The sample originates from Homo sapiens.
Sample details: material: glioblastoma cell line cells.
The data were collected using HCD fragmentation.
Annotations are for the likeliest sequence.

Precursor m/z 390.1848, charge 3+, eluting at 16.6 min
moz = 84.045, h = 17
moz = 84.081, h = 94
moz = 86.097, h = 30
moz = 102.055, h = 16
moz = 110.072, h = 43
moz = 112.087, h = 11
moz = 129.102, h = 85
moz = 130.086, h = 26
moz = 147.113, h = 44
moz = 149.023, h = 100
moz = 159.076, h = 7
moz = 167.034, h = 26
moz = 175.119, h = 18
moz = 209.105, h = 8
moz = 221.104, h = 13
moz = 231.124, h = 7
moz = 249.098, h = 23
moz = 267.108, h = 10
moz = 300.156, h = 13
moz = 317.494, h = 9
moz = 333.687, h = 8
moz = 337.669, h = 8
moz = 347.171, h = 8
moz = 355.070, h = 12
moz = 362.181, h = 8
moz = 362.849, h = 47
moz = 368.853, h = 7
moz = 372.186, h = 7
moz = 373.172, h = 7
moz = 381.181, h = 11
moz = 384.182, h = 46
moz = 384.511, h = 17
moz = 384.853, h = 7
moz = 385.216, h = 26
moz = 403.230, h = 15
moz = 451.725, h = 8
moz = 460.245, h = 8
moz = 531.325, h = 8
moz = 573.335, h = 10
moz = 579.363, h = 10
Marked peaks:
  84.081 immonium K-NH3
  129.102 y1-H2O
  384.182 precursor-H2O+++
  147.113 y1
  110.072 immonium H
  86.097 immonium L/I
  130.086 y1-NH3
  249.098 b2-H2O
  384.511 precursor-NH3+++
  84.045 immonium E-H2O
  102.055 a1
  267.108 b2
  362.181 b3-H2O
  451.725 y7++
  347.171 y8+++
  368.853 precursor-CH4SO+++
First choice: EHLQHM(ox)TEK
How sure: 90%
Mods: oxidation on M6 | Monoisotopic mass: 1167.5343 Da | From protein: Succinate dehydrogenase assembly factor 2, mitochondrial (SDHAF2, Q9NX18) | Protein's organism: Homo sapiens | Order not shown by the fragments: L3-E8